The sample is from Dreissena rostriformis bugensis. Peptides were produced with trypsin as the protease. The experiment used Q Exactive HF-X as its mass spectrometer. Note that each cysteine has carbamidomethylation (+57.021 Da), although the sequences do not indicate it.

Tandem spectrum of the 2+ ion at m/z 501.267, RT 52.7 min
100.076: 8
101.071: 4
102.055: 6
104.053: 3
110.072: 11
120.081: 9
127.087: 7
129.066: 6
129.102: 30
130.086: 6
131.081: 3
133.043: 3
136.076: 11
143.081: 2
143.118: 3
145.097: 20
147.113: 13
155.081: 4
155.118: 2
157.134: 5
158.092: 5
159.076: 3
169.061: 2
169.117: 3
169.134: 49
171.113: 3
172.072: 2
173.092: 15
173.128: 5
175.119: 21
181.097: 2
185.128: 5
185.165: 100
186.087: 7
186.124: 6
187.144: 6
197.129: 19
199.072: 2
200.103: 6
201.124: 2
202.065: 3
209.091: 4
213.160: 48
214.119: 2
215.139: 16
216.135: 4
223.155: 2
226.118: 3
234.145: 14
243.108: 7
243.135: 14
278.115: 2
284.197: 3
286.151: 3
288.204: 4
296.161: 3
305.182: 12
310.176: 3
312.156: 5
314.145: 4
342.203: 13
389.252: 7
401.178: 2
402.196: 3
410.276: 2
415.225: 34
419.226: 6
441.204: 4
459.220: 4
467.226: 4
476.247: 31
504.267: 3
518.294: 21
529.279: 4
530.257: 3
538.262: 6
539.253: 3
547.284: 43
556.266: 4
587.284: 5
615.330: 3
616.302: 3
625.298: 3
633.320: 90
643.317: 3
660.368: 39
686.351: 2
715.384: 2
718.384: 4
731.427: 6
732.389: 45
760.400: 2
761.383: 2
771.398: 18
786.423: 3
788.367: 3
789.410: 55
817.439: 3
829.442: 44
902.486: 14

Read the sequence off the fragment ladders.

The precursor sits at m/z 501.267 with charge 2+, so the neutral mass is 1000.519 Da.

We read the y series from the C-terminus, starting from water plus a proton (19.018):
y1 175.119: +156.101 = R
y2 288.204: +113.085 = L/I
y3 389.252: +101.048 = T
y4 518.294: +129.042 = E
y5 633.320: +115.026 = D
y6 732.389: +99.069 = V
y7 829.442: +97.053 = P
How far from the last y ion to MH+? 172.08 = possibly A + T (order not shown)

That gives <172.08>PVDETLR; these steps do not settle the rest. Any L could be I.

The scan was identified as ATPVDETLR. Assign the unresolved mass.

Gap 172.08 -> AT (172.085)
Calculated mass 1000.519 Da; observed 1000.519 Da.

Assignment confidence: 0.99
Ions assigned: 102.055 imm. E; 145.097 a2; 155.081 b2-H2O; 158.092 y1-NH3; 173.092 b2; 175.119 y1; 288.204 y2; 312.156 internal PVD; 389.252 y3; 415.225 y7(2+); 518.294 y4; 633.320 y5; 732.389 y6; 829.442 y7